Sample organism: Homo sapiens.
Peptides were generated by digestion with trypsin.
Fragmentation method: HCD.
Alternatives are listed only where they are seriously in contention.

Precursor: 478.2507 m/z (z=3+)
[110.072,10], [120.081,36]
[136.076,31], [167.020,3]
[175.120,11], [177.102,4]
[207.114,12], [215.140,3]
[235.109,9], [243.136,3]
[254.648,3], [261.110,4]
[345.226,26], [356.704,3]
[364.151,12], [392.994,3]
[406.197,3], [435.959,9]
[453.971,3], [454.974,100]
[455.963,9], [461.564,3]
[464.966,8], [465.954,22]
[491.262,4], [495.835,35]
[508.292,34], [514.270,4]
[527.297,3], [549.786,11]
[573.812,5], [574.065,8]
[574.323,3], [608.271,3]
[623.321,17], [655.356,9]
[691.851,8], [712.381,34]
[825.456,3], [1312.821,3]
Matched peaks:
175.12	y1
345.23	y3
508.29	y4
254.65	y4 2+
655.36	y5
712.38	y6
825.46	y7
235.11	b2
364.15	b3
608.27	b5
491.26	y4-NH3
207.11	a2
215.14	int. EL-CO
243.14	int. EL
406.20	int. YEL
120.08	Imm-F
136.08	Imm-Y
Possible sequences: {"AYELMLGFYGIR": "secure, 99%"}
Monoisotopic mass: 1431.7221 Da
Precursor mass error: +5.7 ppm
Intensity explained: 46%
Protein: Opioid growth factor receptor (OGFR, Q9NZT2)
Taxon: Homo sapiens
Measured neutral mass: 1431.730 Da
Residues the ladder does not order: A1-Y2, L4-M5, G10-I11